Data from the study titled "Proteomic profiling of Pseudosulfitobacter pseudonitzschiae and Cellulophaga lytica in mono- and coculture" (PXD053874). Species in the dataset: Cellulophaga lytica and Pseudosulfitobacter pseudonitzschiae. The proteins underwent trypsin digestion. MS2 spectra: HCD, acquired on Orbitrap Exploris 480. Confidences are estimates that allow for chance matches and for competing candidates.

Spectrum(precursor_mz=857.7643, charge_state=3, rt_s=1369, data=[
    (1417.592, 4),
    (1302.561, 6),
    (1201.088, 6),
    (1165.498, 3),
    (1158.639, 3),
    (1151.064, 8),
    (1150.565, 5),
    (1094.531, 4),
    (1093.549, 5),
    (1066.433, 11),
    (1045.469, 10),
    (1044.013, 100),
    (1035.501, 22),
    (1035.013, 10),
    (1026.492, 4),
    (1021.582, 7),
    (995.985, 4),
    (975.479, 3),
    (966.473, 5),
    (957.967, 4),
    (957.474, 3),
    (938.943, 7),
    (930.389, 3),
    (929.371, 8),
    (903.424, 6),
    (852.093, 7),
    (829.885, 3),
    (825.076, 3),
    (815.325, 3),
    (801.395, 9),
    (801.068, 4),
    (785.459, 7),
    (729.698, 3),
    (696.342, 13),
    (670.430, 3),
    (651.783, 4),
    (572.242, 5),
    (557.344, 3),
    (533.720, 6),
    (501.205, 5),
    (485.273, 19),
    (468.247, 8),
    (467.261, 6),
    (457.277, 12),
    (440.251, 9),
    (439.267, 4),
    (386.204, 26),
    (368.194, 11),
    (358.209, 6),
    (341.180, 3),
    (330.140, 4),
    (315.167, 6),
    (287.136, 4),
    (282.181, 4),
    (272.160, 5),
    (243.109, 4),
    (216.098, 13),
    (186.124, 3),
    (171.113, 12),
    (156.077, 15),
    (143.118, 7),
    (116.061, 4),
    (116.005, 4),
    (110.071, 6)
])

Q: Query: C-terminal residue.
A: Histidine (H).

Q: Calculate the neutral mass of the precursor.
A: 2570.271 Da. Working: subtract the proton mass 1.00728 from the m/z, then multiply by 3.

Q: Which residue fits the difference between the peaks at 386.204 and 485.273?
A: That is a gap of 99.069, so it matches valine (V) (residue mass 99.068).

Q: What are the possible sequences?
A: VATNVPLAFKIDHVHNNEAGNSSH (confidence 99%)

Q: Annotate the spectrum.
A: 110.071 immonium H; 143.118 a2; 156.077 y1; 171.113 b2; 216.098 int(TN); 243.109 y2; 272.160 b3; 282.181 int(PLA); 287.136 int(ATN); 315.167 int(TNV); 330.140 y3; 358.209 a4; 368.194 b4-H2O; 386.204 b4; 457.277 a5; 467.261 b5-H2O; 468.247 b5-NH3; 485.273 b5; 501.205 y5; 533.720 y10++; 557.344 int(PLAFK); 572.242 y6; 651.783 y12++; 670.430 int(PLAFKI); 815.325 y8; 829.885 y15++; 852.093 precursor-NH3+++; 903.424 y16++; 929.371 y9; 938.943 y17++; 1035.501 y19-NH3++; 1044.013 y19++; 1066.433 y10; 1093.549 y20++; 1150.565 y21++; 1151.064 y21++ 13C; 1165.498 y11; 1201.088 y22++; 1302.561 y12; 1417.592 y13

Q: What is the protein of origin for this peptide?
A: Copper-binding protein MbnP-like domain-containing protein (Celly_0910, F0RDJ4, Cellulophaga lytica), residues 253 to 276.

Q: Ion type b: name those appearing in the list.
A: b2, b3, b4 and b5.

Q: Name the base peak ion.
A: For m/z 1044.013, the assignment is y19++: the last 19 residues (PLAFKIDHVHNNEAGNSSH), charge 2+.